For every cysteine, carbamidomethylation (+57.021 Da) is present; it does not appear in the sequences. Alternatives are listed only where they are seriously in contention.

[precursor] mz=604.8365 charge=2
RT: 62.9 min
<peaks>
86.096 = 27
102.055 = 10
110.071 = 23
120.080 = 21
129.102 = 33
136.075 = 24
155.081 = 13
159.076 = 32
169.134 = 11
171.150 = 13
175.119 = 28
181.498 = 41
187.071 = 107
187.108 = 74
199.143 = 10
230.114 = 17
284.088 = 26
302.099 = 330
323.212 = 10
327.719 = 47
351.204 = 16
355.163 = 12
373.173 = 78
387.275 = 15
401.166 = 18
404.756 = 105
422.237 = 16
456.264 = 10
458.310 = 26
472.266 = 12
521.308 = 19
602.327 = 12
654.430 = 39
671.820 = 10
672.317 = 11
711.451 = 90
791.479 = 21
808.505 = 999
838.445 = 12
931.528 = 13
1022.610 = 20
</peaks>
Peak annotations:
175.12  y1
387.28  y3
458.31  y4
654.43  y6
327.72  y6++
711.45  y7
808.51  y8
404.76  y8++
1022.61  y10
187.07  b2
302.10  b3
401.17  b4
791.48  y8-NH3
284.09  b3-H2O
159.08  a2
373.17  a4
155.08  internal PG
351.20  internal VPGP
422.24  internal PGPVA
521.31  internal PGPVAV
86.10  immonium L/I
102.06  immonium E
Call: GEDVPGPVAVLR, probability 99%
Modifications: none; Matched intensity: 85%; Cleavages seen: 8 of 11; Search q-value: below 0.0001; Order not shown by the fragments: G1-E2, P7-V8, V10-L11

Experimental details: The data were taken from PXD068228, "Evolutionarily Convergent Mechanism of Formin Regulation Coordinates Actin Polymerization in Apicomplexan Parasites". This one is from Toxoplasma gondii ME49. The sample: strain: ME49; extract: in-gel tryptic digest. Proteins were cut into peptides with trypsin. Spectrometer: Orbitrap Eclipse.